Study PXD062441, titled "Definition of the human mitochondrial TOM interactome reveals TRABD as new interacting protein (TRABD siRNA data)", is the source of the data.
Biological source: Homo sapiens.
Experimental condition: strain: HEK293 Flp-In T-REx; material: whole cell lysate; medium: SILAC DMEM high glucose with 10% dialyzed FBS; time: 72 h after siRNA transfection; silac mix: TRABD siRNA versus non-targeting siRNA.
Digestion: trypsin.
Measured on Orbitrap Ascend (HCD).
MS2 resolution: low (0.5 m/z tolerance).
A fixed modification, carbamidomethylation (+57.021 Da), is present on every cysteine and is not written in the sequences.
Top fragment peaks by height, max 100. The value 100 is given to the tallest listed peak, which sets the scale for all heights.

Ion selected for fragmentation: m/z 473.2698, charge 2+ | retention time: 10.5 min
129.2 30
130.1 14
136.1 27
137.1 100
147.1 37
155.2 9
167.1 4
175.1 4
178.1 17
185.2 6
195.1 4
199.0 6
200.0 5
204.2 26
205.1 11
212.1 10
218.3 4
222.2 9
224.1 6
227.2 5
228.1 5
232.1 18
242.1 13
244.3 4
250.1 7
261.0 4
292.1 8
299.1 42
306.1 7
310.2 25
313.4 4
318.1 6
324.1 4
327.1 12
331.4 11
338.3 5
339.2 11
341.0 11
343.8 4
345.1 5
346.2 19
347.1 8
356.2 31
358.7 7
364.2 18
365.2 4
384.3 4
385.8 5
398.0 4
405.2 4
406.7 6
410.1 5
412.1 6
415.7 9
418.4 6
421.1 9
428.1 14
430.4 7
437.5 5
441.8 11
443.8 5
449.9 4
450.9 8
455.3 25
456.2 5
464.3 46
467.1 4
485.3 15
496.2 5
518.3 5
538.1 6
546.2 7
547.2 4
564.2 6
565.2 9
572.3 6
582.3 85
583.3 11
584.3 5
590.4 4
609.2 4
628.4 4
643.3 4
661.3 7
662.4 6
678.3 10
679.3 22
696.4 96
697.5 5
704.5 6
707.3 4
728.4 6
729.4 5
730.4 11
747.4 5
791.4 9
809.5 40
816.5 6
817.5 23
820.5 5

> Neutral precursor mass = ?
M = (m/z − 1.00728) × 2 = 944.525 Da.

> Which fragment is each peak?
155.2 (y1 +K(+8.01)); 242.1 (y2 +S); 356.2 (y3 +N); 485.3 (y4 +E); 582.3 (y5 +P); 696.4 (y6 +N); 809.5 (y7 +I); 250.1 (b2 +K(+8.01)I); 364.2 (b3 +N); 590.4 (b5 +PE); 704.5 (b6 +N); 791.4 (b7 +S); 137.1 (y1-18); 339.2 (y3-17); 565.2 (y5-17); 679.3 (y6-17); 232.1 (b2-18); 346.2 (b3-18); 222.2 (a2); 464.3 (precursor-18^2); 365.2 (b3 iso1); 583.3 (y5 iso1); 697.5 (y6 iso1)

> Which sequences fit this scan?
K(+8.01)INPENSK(+8.01), probability 99%

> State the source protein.
Nuclear migration protein nudC (NUDC, Q9Y266), residues 268 to 275.

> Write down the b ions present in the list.
b2, b3, b5, b6 and b7.